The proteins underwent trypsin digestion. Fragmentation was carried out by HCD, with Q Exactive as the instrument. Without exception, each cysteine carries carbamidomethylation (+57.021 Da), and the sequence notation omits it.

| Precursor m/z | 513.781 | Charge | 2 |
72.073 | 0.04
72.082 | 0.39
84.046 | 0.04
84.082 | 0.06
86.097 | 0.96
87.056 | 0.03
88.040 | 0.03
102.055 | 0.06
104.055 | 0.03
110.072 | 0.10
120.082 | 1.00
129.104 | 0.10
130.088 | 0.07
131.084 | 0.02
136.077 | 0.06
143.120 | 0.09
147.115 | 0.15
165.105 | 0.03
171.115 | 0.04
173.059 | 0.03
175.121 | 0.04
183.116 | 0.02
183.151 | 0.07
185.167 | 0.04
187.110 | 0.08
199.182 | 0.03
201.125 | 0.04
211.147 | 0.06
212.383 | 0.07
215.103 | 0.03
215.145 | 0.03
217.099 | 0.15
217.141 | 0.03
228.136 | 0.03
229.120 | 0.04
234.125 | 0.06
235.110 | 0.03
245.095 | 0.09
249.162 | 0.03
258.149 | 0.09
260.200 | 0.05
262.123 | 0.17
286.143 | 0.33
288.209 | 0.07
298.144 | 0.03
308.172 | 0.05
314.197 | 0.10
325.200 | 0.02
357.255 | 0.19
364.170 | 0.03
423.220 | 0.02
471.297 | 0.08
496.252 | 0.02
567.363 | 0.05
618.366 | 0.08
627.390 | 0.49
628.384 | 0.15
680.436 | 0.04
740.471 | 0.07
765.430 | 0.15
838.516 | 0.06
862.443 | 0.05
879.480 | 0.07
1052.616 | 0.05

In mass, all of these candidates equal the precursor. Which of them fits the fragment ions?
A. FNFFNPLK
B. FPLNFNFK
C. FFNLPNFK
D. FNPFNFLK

Option A, FNFFNPLK.

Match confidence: 99%
Explained peaks: 84.082 imm(K-NH3), 86.097 imm(L/I), 87.056 imm(N), 120.082 imm(F), 129.104 y(1)-H2O, 130.088 y(1)-NH3, 147.115 y(1), 183.151 PL-CO internal, 211.147 PL internal, 234.125 a(2), 245.095 b(2)-NH3, 260.200 y(2), 262.123 b(2), 357.255 y(3), 471.297 y(4), 618.366 y(5), 765.430 y(6), 862.443 y(7)-NH3, 879.480 y(7)